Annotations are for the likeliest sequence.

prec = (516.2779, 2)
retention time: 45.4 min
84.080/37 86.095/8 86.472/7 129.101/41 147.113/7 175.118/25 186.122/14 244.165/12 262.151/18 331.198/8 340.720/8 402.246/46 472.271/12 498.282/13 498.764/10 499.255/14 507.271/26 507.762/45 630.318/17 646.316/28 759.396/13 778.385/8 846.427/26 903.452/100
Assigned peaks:
| m/z | ion |
|---|---|
| 175.118 | y(1) |
| 402.246 | y(3) |
| 646.316 | y(5) |
| 759.396 | y(6) |
| 846.427 | y(7) |
| 903.452 | y(8) |
| 186.122 | b(2) |
| 630.318 | b(6) |
| 507.271 | precursor-H2O^2 |
| 507.762 | precursor-NH3^2 |
| 84.080 | imm(K-NH3) |
| 86.095 | imm(L/I) |
Hits:
1) KGSLEN(deam)NIR [0.98]
PTMs: deamidation on N6
Chemical formula: C42H74N14O16
Monoisotopic mass: 1030.5407 Da
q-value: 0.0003
Residues whose order the peaks leave open: E5-N6, N7-I8

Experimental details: Experimental condition: organism: Saccharomyces cerevisiae. Enzymatic digestion was performed using trypsin. Ions fragmented via HCD.